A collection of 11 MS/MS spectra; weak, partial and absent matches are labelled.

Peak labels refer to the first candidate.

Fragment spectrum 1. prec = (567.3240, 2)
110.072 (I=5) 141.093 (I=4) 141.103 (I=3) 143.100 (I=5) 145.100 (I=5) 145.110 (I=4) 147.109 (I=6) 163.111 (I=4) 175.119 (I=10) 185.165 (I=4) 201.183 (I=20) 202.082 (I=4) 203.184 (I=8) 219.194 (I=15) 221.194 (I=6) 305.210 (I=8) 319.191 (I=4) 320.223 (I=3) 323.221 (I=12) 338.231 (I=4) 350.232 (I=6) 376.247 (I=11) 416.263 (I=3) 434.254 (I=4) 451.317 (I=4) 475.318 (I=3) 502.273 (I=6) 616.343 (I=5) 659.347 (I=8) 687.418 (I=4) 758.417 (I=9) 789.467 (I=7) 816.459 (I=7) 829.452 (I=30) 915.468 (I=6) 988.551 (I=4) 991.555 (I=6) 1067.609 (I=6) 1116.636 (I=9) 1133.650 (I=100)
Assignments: 175.119 is y1 +R; 416.263 is y4 +ALG; 659.347 is y7 +GGE; 758.417 is y8 +V; 376.247 is b1 +[+304.2054]-A; 475.318 is b2 +V
Suggested sequence: [+304.2054]-AVGGEALGR
Confidence in the match: weak

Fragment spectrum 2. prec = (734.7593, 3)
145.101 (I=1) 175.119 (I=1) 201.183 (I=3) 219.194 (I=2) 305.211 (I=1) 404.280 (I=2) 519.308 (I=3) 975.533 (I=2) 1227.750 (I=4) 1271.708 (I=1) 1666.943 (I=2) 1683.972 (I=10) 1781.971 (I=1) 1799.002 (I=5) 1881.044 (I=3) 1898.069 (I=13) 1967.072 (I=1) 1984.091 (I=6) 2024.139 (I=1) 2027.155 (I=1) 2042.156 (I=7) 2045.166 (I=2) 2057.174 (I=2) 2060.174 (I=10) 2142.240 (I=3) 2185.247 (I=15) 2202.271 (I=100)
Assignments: 175.119 is y1 +R; 1227.750 is y8; 1683.972 is y11 +NWR; 1799.002 is y12 +D; 404.280 is b1 +[+304.2054]-V; 519.308 is b2 +D; 975.533 is b5 +NWR; 1666.943 is y11-NH3; 1781.971 is y12-NH3; 2202.271 is parent; 305.211 is cleaved tag
Suggested sequence: [+304.2054]-VDNWRPAQPLK[+304.2054]NR
Confidence in the match: strong
Chemical formula: C84[13C]14H160N30[15N]2O25
Bond coverage: 4 of 12
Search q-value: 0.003
Protein: Carbonic anhydrase 2 (CA2, P00918)
Position in protein: 241-253

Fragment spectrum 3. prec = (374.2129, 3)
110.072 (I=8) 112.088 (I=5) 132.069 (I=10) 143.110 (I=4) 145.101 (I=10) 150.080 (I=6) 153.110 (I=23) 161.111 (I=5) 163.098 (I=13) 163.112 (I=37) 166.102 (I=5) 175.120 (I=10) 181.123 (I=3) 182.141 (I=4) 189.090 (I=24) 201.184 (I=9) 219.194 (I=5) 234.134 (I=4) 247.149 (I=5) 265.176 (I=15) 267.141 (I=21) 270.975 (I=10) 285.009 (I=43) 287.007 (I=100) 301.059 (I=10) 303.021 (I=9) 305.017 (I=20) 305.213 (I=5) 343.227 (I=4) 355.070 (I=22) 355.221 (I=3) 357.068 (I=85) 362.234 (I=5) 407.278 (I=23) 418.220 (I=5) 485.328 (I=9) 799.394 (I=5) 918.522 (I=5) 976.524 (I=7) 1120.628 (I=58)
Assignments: 175.120 is y1 +R; 418.220 is y3 +GW; 362.234 is b1 +[+304.2054]-G; 1120.628 is parent; 112.088 is imm(R-NH3); 305.213 is cleaved tag
Suggested sequence: [+304.2054]-GGQRGWR
Confidence in the match: very weak

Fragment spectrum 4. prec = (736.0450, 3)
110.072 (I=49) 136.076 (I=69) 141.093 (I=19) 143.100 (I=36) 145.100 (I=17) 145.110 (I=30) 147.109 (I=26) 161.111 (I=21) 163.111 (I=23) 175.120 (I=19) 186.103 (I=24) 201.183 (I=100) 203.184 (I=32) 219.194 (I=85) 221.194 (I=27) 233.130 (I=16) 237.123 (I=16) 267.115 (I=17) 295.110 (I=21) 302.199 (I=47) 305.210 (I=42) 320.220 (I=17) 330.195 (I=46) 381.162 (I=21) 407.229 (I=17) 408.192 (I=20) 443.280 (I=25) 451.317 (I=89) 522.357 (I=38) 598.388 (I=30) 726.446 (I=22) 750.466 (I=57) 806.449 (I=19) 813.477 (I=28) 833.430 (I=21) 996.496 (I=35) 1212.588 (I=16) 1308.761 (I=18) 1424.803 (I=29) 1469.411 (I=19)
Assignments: 451.317 is y1 +K[+304.2054]; 598.388 is y2 +F; 726.446 is y4 +GA; 813.477 is y5 +S; 833.430 is b5; 996.496 is b6 +Y; 1212.588 is b8-H2O; 408.192 is internal PYF; 136.076 is imm(Y); 305.210 is cleaved tag
Suggested sequence: [+304.2054]-SSQEPYFSYSGAFK[+304.2054]
Confidence in the match: strong
Chemical formula: C88[13C]14H148N22[15N]2O30
Bond coverage: 6 of 13
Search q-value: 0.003
Protein: Lactotransferrin (LTF, P02788)
Position in protein: 203-216

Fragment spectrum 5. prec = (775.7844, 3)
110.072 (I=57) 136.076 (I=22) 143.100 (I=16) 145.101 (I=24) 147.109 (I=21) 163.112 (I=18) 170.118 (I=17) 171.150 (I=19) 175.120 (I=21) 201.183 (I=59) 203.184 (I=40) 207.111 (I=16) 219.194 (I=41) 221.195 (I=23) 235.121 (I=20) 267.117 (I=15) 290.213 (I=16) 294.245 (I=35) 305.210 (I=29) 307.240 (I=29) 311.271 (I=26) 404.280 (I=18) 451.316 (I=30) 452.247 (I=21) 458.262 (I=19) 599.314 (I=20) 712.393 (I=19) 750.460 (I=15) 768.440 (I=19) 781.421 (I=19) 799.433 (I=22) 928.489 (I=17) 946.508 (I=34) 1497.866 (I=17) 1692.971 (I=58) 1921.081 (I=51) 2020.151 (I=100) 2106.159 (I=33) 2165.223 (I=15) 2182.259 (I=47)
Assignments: 175.120 is y1 +R; 1692.971 is y16; 1921.081 is y18 +LD; 404.280 is b1 +[+304.2054]-V; 1497.866 is b12; 110.072 is imm(H)
Suggested sequence: [+304.2054]-VLDAVRGSPAINVAVHVFR with an M+1 precursor
Confidence in the match: very weak

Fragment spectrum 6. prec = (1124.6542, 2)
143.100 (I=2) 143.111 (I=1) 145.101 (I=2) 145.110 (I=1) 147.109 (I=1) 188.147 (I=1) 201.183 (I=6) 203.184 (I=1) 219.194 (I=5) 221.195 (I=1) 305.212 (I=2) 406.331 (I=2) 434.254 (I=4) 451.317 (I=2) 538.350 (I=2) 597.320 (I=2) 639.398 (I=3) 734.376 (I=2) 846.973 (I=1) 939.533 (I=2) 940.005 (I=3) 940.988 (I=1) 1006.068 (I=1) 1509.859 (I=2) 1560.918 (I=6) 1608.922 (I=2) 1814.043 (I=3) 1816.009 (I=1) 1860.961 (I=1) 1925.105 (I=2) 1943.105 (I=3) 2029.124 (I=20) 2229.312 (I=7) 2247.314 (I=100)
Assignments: 451.317 is y1 +K[+304.2054]; 538.350 is y2 +S; 639.398 is y3 +T; 1814.043 is y10; 434.254 is b1 +[+304.2054]-E; 597.320 is b2 +Y; 734.376 is b3 +H; 1509.859 is b7; 1608.922 is b8 +V; 846.973 is b9-NH3++; 2247.314 is parent; 305.212 is cleaved tag
Suggested sequence: [+304.2054]-EYHTEK[+304.2054]LVTSK[+304.2054] with an M+1 precursor
Confidence in the match: strong
Chemical formula: C80[13C]21H167N24[15N]3O29
Bond coverage: 7 of 10
Protein: Fibrinogen alpha chain (FGA, P02671)
Position in protein: 427-437

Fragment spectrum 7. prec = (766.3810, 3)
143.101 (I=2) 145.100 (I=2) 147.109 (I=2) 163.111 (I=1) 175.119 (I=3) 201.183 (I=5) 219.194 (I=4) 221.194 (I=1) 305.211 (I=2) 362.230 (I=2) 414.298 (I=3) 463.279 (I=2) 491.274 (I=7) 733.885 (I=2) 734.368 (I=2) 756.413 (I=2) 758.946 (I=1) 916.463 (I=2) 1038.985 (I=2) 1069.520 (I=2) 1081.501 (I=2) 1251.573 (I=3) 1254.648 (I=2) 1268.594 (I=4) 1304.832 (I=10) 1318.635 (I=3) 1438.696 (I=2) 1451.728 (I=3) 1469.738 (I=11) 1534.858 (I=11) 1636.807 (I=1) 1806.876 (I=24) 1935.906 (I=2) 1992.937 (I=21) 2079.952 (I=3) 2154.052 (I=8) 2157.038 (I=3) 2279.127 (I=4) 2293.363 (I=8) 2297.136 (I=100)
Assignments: 175.119 is y1 +R; 1268.594 is y13; 1438.696 is y15 +GL; 1636.807 is y17 +PT; 1806.876 is y19 +P[+15.9949]G; 1935.906 is y20 +E; 362.230 is b1 +[+304.2054]-G; 491.274 is b2 +E; 916.463 is b7; 1081.501 is y11-NH3; 1251.573 is y13-NH3; 463.279 is a2; 2297.136 is parent; 305.211 is cleaved tag
Suggested sequence: [+304.2054]-GEP[+15.9949]GPTGLP[+15.9949]GPP[+15.9949]GERGGP[+15.9949]GSR
Confidence in the match: very weak

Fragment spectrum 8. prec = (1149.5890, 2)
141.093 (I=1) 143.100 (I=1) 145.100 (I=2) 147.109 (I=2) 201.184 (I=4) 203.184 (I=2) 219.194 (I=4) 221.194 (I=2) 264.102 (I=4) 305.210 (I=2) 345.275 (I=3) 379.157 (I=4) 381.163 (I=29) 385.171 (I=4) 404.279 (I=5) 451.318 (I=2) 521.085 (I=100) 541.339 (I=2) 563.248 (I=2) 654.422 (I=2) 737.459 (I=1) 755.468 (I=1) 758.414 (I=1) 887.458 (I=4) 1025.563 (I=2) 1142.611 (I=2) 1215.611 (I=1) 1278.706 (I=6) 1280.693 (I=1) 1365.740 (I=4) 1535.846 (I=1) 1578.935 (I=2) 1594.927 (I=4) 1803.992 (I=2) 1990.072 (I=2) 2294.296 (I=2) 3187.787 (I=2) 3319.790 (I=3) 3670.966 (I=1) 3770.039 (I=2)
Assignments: 451.318 is y1 +K[+304.2054]; 1025.563 is y5; 1278.706 is y8 +PGV; 1365.740 is y9 +S; 1535.846 is y11 +GL; 563.248 is b5
Suggested sequence: NTFAEVTGLSPGVTYYFK[+304.2054]
Confidence in the match: strong
Chemical formula: C101[13C]7H160N23[15N]O31
Bond coverage: 6 of 17
Protein: Fibronectin (FN1, P02751)
Position in protein: 959-976

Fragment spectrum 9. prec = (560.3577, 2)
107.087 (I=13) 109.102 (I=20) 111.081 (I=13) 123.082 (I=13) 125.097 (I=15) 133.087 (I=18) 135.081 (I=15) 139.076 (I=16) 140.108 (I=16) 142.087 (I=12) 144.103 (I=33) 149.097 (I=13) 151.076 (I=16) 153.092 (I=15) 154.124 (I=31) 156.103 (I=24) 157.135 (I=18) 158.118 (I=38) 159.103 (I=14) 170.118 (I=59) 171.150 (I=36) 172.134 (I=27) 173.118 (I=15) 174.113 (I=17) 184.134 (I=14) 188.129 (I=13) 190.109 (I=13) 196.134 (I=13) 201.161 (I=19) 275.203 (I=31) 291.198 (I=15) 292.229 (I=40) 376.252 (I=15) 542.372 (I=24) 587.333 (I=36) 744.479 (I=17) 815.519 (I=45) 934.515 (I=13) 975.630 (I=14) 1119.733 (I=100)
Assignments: no ion series assigned
Suggested sequence: unknown

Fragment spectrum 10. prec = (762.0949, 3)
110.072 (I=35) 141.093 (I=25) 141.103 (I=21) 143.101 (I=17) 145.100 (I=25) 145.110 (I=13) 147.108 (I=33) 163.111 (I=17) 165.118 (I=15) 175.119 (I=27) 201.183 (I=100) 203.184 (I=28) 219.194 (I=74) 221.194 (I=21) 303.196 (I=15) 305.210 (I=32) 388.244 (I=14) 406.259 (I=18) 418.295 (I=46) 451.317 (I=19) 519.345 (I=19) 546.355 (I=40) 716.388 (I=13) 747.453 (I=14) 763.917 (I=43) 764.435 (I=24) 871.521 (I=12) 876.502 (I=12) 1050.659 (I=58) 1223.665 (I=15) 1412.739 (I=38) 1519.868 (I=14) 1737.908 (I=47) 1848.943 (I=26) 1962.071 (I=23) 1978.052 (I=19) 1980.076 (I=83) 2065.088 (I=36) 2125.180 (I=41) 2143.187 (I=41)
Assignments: 175.119 is y1 +R; 1412.739 is y9; 1737.908 is y12 +PLD; 418.295 is b1 +[+304.2054]-L; 546.355 is b2 +Q; 871.521 is b5 +PLD; 1848.943 is y13-NH3; 305.210 is cleaved tag
Suggested sequence: [+304.2054]-LQPLDFK[+304.2054]ENAEQSR with an M+1 precursor
Confidence in the match: weak

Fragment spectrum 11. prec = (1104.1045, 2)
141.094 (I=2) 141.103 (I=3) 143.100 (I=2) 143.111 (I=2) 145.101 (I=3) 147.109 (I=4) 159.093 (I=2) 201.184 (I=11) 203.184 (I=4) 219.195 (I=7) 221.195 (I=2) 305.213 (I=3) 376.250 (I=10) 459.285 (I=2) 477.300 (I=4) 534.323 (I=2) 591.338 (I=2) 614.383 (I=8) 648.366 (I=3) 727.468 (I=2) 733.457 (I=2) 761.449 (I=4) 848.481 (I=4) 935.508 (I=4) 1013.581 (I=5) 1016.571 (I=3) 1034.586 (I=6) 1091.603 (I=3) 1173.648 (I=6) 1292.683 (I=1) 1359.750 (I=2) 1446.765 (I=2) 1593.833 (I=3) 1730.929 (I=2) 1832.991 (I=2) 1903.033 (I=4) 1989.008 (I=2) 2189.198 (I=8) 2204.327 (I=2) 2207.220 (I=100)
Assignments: 614.383 is y2 +K[+304.2054]Y; 727.468 is y3 +I; 1173.648 is y9; 1359.750 is y11 +SV; 1446.765 is y12 +S; 1730.929 is y16; 376.250 is b1 +[+304.2054]-A; 477.300 is b2 +T; 534.323 is b3 +G; 591.338 is b4 +G; 648.366 is b5 +G; 761.449 is b6 +L; 848.481 is b7 +S; 935.508 is b8 +S; 1034.586 is b9 +V; 1091.603 is b10 +G; 1292.683 is b13 +GGS; 1593.833 is b16 +STI; 1013.581 is b17++ +K[+304.2054]; 459.285 is b2-H2O; 1016.571 is b9-H2O; 733.457 is a6; 2207.220 is parent; 305.213 is cleaved tag
Suggested sequence: [+304.2054]-ATGGGLSSVGGGSSTIK[+304.2054]Y
Confidence in the match: very strong
Chemical formula: C81[13C]14H159N25[15N]2O32
Bond coverage: 14 of 17
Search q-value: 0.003
Protein: Keratin, type II cytoskeletal 6B (KRT6B, P04259)
Position in protein: 534-551

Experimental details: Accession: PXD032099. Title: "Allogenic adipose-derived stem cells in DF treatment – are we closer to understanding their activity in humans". Source species: Homo sapiens. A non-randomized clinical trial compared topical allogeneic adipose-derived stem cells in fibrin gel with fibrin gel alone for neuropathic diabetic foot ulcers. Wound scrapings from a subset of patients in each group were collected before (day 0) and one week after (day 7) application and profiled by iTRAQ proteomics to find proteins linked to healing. Digestion enzyme: trypsin. The experiment used Q Exactive as its mass spectrometer. Fragment m/z values are singly charged equivalents where a charge could be assigned, and as recorded otherwise.